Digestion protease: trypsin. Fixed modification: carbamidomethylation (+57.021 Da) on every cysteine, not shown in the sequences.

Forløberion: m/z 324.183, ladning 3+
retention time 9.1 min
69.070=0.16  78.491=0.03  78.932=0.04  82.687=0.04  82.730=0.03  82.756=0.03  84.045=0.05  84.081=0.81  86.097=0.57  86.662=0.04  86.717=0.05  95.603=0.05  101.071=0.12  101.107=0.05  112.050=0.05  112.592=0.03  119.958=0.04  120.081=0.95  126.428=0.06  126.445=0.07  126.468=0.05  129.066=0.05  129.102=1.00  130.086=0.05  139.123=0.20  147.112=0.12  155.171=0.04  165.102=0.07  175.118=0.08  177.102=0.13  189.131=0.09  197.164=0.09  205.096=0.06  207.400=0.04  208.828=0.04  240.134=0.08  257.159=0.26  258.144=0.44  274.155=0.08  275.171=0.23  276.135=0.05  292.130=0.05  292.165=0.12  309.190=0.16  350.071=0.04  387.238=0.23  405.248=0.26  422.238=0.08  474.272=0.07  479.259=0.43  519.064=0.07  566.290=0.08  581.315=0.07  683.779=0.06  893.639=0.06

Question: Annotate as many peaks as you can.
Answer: y1 +K (147.112), y2 +Q (275.171), y3 +F (422.238), y4 +G (479.259), y4++ (240.134), y5 +S (566.290), b2 +KY (292.165), b3 +I (405.248), y1-H2O (129.102), y1-NH3 (130.086), y2-H2O (257.159), y2-NH3 (258.144), b2-H2O (274.155), b3-H2O (387.238), b4-H2O (474.272), a1 (101.107), internal-GF-CO (177.102), internal-GF (205.096), internal-FQ (276.135), internal-SGF (292.130), immonium Q-NH3 (84.045), immonium K-NH3 (84.081), immonium L/I (86.097), immonium Q (101.071), immonium F (120.081)

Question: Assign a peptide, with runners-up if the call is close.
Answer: KYISGFQK
Confidence: secure, 99%

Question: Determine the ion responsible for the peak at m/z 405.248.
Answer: The m/z 405.248 peak is b3, meaning the first 3 residues (KYI), charge 1+.